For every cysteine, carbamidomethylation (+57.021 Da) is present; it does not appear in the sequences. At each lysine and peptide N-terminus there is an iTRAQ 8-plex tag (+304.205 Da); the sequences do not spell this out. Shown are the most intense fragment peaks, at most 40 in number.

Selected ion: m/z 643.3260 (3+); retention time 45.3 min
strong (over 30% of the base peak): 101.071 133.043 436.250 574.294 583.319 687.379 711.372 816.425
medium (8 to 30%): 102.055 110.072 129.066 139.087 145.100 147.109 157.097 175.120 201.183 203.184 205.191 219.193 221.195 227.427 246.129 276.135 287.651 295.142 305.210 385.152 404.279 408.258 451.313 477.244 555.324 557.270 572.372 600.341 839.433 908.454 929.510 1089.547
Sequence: MFQQCLELPSQSR (99%)
Modified residues: only the fixed ones
Formula: C75[13C]7H134N23[15N]O25S2
Precursor error: -1.9 ppm
Matched intensity: 67%
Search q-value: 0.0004
Neutral mass: 1926.956 Da
Peak annotations:
y1	175.120
y4	477.244
y5	574.294
y5 2+	287.651
y6	687.379
y7	816.425
y8	929.510
y9	1089.547
b1	436.250
b2	583.319
b3	711.372
b4	839.433
y5-NH3	557.270
a1	408.258
a2	555.324
int FQ	276.135
Imm-Q	101.071
Imm-E	102.055
Imm-C(cam)	133.043
whole tag	305.210

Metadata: The sample was prepared from Capra hircus. Experimental condition: strain: Anhui white goat; material: ovary; itraq mix: prepubertal and pubertal ovaries. Proteolysis was carried out with trypsin. Instrument | Q Exactive HF.